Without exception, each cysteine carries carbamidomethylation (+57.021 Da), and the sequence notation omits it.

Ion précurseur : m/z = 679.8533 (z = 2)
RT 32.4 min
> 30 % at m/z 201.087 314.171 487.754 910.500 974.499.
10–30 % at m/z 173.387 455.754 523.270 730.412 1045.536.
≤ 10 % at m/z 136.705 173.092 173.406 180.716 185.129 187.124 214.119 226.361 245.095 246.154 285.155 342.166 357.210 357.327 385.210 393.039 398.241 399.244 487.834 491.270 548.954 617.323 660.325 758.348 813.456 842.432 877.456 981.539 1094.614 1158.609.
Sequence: AELAPM[Oxidation]IEEIAR
Reliability: 0.99
Runners-up: -
Chemical formula: C58H99N15O20S
Monoisotopic mass: 1357.6912 Da
Matched intensity: 83%
Backbone bonds with an ion: 7 of 11
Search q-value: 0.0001
Protein match: Stress responsive A/B barrel domain protein (FEAC_00240, A0A0D8FXT5)
Protein positions: 78-89
Species: Ferrimicrobium acidiphilum
Residues whose order the peaks leave open: A1-E2, E8-I10, A11-R12
Fragment assignments: [(173.092, "a2"), (185.129, "internal LA"), (201.087, "b2"), (245.095, "internal PM[Oxidation]"), (246.154, "y2"), (314.171, "b3"), (385.210, "b4"), (455.754, "y8-CH4SO++"), (487.754, "y8++"), (491.270, "y9-CH4SO++"), (523.270, "y9++"), (617.323, "y5"), (730.412, "y6"), (877.456, "y7"), (910.500, "y8-CH4SO"), (974.499, "y8"), (981.539, "y9-CH4SO"), (1045.536, "y9"), (1094.614, "y10-CH4SO"), (1158.609, "y10")]

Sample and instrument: Sample source (organism): Ferrimicrobium acidiphilum DSM 19497. Sample details: run type: fraction series; strain: DSM 19497; material: cells; fraction: basic reverse phase fraction 05. Proteins were digested with trypsin. The peptide ions were fragmented by HCD; the mass spectrometer was Orbitrap Fusion.